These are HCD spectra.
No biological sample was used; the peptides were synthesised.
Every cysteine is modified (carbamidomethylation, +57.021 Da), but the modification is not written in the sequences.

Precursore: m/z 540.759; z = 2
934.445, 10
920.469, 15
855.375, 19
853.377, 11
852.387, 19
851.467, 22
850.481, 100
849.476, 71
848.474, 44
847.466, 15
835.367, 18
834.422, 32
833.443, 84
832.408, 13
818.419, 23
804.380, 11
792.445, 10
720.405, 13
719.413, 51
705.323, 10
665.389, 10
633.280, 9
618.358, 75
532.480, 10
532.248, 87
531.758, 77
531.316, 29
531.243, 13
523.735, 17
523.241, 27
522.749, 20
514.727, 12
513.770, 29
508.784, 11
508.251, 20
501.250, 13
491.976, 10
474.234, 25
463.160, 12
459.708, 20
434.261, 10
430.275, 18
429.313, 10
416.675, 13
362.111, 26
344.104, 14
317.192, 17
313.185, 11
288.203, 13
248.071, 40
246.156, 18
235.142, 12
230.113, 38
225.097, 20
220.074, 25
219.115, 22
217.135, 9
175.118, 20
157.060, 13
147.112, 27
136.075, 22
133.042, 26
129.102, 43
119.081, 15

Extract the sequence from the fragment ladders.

Precursor m/z = 540.759, charge = 2+, neutral mass = 1079.503 Da.

y ions read from the C-terminal end; the starting point is water plus a proton (19.018):
y1 175.118: +156.100 = R
y2 246.156: +71.038 = A
y3 317.192: +71.036 = A
y4 430.275: +113.083 = L/I
y5 531.316: +101.041 = T
y6 618.358: +87.042 = S
y7 719.413: +101.055 = T
y8 833.443: +114.030 = N
y9 920.469: +87.026 = S
Whole peptide (MH+) minus the last y ion: 160.04 = C(+57.02)

Stepping through the b ions from the N-terminus, beginning from a proton (1.007):
b2 248.071: +247.064 = a gap that could be C(+57.02) + S
b3 362.111: +114.040 = N
b4 463.160: +101.049 = T
b? 835.367: +372.207 = an unassigned stretch
Step from the final b ion to the whole peptide (MH+ - H2O): 227.13 = a gap that could be A + R, or L/I + N, or Q + V

Matched peptide: CSNTSTLAAR. Calculated mass: 1079.503 Da. The steps do not tell L from I, so the letters chosen there are not shown by the ladders.

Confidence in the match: 99%
Assignments: 175.118: y1+ +R, 246.156: y2+ +A, 317.192: y3+ +A, 430.275: y4+ +L, 531.316: y5+ +T, 618.358: y6+ +S, 719.413: y7+ +T, 833.443: y8+ +N, 920.469: y9+ +S, 248.071: b2+ +CS, 362.111: b3+ +N, 463.160: b4+ +T, 835.367: b8+, 344.104: b3-H2O+, 133.042: a1+, 220.074: a2+, 531.758: prec-H2O++, 532.248: prec-NH3++